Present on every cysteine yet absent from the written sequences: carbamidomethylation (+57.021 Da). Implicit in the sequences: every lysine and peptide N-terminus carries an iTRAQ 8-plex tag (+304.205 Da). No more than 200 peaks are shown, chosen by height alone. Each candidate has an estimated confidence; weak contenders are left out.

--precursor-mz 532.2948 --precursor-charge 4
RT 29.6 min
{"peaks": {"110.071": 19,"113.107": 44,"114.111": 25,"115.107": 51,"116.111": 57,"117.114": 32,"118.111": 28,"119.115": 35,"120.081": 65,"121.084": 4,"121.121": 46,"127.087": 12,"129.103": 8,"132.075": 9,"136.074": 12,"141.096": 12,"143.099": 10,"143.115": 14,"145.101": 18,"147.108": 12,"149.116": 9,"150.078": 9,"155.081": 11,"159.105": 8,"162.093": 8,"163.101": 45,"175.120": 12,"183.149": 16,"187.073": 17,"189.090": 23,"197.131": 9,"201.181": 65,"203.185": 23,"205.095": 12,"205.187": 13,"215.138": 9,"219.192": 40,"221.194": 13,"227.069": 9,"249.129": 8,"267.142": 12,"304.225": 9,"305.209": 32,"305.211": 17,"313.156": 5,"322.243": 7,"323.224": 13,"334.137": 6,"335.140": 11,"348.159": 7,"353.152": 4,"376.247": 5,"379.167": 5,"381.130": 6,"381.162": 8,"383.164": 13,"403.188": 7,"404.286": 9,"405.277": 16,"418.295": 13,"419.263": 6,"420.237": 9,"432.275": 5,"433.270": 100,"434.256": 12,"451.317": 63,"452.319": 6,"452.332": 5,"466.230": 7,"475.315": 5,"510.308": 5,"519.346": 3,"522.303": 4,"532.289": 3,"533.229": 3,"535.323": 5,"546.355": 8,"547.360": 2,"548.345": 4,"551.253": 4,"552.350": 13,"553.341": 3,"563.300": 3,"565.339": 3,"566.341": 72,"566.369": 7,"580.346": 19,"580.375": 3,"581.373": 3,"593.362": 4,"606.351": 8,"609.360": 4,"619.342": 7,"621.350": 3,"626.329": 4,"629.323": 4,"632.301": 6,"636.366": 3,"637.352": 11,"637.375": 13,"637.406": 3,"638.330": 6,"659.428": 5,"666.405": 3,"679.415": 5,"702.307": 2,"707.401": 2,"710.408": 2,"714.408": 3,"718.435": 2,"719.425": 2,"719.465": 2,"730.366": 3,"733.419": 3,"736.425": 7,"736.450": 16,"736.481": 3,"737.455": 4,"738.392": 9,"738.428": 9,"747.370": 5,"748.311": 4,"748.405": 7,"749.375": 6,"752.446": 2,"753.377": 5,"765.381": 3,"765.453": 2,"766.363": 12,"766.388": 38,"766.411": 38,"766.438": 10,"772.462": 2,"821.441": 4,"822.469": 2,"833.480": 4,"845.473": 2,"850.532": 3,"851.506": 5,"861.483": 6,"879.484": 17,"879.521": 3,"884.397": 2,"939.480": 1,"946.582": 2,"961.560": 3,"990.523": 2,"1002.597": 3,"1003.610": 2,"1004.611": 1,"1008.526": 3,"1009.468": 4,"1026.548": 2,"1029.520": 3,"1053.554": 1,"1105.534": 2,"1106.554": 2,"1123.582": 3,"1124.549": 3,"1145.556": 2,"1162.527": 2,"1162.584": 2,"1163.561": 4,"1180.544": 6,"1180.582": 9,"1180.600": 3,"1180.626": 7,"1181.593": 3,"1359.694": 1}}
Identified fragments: 451.317 = y1 +K, 566.341 = y2 +D, 679.415 = y3 +I, 736.450 = y4 +G, 946.582 = y6 +PL, 433.270 = b1 +Q, 580.346 = b2 +F, 637.352 = b3 +G, 766.411 = b4 +E, 879.484 = b5 +I, 1008.526 = b6 +E, 1180.582 = b8 +DG, 548.345 = y2-H2O, 718.435 = y4-H2O, 719.425 = y4-NH3, 619.342 = b3-H2O, 748.405 = b4-H2O, 749.375 = b4-NH3, 861.483 = b5-H2O, 990.523 = b6-H2O, 1105.534 = b7-H2O, 1162.584 = b8-H2O, 1163.561 = b8-NH3, 405.277 = a1, 552.350 = a2, 609.360 = a3, 334.137 = int(FGE), 305.211 = cleaved tag, 113.107 = tag reporter, 114.111 = tag reporter, 115.107 = tag reporter, 116.111 = tag reporter, 117.114 = tag reporter, 118.111 = tag reporter, 119.115 = tag reporter, 121.121 = tag reporter, 452.319 = y1 isotope, 737.455 = y4 isotope, 1181.593 = b8 isotope
Rank 1: QFGEIEDGPLGIDK (99%)
PTMs: only the fixed ones; Molecular formula: C81[13C]14H152N22[15N]2O30; Calculated mass: 2125.1517 Da; Mass error: -0.7 ppm; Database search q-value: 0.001; Protein's organism: Arachis hypogaea; Order taken from the database: D7-G8, P9-L10

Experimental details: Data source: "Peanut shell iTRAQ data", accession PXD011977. The sample was obtained from Arachis hypogaea. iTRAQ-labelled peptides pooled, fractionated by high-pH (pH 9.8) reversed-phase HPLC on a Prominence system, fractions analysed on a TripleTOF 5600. Recorded for this sample: run type: fraction series; material: shell; extract: high-pH reversed-phase peptide fraction; itraq channels: mixed treatment conditions. Digest: trypsin. The instrument in this experiment was TripleTOF 5600.